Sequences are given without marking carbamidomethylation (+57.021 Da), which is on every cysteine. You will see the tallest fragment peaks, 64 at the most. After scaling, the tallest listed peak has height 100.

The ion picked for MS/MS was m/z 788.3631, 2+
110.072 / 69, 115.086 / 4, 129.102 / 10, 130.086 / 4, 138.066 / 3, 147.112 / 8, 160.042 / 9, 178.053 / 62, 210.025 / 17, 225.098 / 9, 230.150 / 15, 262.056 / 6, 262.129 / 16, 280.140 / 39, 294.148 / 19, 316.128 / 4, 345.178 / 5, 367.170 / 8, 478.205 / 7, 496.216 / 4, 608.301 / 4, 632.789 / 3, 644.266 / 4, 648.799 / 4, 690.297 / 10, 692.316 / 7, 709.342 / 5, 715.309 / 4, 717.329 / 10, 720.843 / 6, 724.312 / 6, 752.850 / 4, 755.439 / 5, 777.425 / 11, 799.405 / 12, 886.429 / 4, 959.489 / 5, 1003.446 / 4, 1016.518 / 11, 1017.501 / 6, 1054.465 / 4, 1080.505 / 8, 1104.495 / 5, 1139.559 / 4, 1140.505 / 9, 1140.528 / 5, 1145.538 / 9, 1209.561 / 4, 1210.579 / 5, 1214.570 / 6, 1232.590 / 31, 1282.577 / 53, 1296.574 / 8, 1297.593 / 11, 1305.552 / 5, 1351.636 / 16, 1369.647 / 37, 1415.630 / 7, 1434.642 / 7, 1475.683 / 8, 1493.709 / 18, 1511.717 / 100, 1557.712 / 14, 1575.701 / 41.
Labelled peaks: y1 +K (147.11), y2 +M[+15.9949] (294.15), y8 (886.43), y10 +GH (1080.51), y11 +E (1209.56), y12 +S (1296.57), y12(2+) (648.80), y13(2+) +H (717.33), y14(2+) +A (752.85), b3 +AAH (280.14), b4 +S (367.17), b5 +E (496.22), b7 +GH (690.30), b13 (1282.58), b14(2+) +M[+15.9949] (715.31), y1-H2O (129.10), y1-NH3 (130.09), y2-CH4SO (230.15), y6-CH4SO (608.30), y9-CH4SO (959.49), y10-CH4SO (1016.52), y12-CH4SO (1232.59), y13-CH4SO (1369.65), y13-H2O (1415.63), y14-CH4SO(2+) (720.84), b3-H2O (262.13), b5-H2O (478.21), b13-H2O(2+) (632.79), a2 (115.09), imm H (110.07)
Candidate peptides:
* AAHSEGHITAGLDM[+15.9949]K and a sodium ion in place of a proton (+21.982 Da), position not fixed by the fragments (prob. 0.90)
Species: Mus musculus; Precursor neutral mass: 1574.712 Da

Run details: Organism of origin: Mus musculus. Recorded for this sample: material: testis; genotype: wild type; extract: PDCD5 immunoprecipitate. Proteolysis was carried out with trypsin. The mass spectrometer was Q Exactive Plus. Processing: isotope clusters collapsed and converted to charge 1; other peaks left as measured.